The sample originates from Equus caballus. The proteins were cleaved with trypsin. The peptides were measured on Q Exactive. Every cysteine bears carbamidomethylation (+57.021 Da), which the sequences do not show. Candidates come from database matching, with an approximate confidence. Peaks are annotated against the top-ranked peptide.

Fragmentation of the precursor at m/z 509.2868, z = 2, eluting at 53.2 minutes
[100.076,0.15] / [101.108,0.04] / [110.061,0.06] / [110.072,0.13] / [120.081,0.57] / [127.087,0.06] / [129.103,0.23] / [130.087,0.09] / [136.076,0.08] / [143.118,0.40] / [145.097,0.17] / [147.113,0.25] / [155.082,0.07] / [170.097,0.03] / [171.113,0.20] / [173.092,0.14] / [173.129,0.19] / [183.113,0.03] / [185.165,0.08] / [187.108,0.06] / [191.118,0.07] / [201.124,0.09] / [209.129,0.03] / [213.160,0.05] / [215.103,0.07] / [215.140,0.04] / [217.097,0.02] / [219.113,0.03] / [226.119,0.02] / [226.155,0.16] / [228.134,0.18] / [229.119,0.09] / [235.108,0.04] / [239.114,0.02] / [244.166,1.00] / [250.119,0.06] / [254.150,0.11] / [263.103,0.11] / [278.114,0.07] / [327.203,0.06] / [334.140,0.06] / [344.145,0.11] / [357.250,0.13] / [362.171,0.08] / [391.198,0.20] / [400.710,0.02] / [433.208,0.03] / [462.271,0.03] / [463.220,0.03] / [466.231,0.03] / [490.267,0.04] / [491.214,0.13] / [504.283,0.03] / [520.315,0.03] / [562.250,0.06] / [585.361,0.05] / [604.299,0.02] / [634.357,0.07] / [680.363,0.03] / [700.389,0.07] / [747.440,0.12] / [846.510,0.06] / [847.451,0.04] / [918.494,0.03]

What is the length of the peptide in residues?
Residues: 9.

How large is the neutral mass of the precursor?
1016.559 Da [(m/z − 1.00728) × 2].

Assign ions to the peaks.
immonium K	101.108
immonium F	120.081
y1-H2O	129.103
y1-NH3	130.087
a2	143.118
y1	147.113
b2	171.113
int(DV-CO)	187.108
int(AF-CO)	191.118
int(VE-CO)	201.124
int(DV)	215.103
int(AF)	219.113
y2-H2O	226.155
int(VE)	229.119
int(FD-CO)	235.108
y2	244.166
int(FD)	263.103
int(AFD)	334.140
int(DVE)	344.145
y3	357.250
int(FDV)	362.171
b4	433.208
int(FDVE)	491.214
y5	585.361
y6	700.389
y7	847.451
y8	918.494

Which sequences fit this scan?
VAFDVEIPK
Estimated probability: 0.99
Not ruled out: none